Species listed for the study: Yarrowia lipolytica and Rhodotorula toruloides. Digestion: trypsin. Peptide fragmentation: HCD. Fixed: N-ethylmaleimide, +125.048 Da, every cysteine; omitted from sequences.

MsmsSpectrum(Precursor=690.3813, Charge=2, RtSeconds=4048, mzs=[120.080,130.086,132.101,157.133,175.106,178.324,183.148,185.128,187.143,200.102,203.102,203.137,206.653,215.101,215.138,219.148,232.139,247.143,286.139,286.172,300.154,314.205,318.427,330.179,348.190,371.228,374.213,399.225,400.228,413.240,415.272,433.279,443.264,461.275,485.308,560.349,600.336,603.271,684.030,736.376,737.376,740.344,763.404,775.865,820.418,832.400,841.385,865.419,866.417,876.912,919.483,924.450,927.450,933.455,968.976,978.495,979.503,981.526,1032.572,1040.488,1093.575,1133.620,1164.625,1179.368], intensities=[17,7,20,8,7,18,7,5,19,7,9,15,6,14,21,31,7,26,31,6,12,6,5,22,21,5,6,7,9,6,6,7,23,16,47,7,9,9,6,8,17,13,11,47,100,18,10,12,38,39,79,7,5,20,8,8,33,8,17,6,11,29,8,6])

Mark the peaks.
120.08	imm(F)
130.09	y1-NH3+
187.14	internal TL-CO
215.14	internal TL
219.15	a2+
247.14	b2+
314.21	internal VTL
330.18	b3-H2O+
348.19	b3+
371.23	y4-NH3+
433.28	a4+
443.26	b4-H2O+
461.28	b4+
485.31	y5+
560.35	b5+
600.34	y6+
763.40	y7+
820.42	y8+
919.48	y9+
1032.57	y10+
1133.62	y11+

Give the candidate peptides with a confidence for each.
FVTLVGYDPAVAK
How sure: secure
Probably co-isolated: VDALLESQFAAGR/2 at m/z 688.86, with b2+ 215.10, y2+ 232.14, b3+ 286.14, y4+ 374.21, b4+ 399.23, y7+ 736.38, y8+ 865.42, y9+ 978.50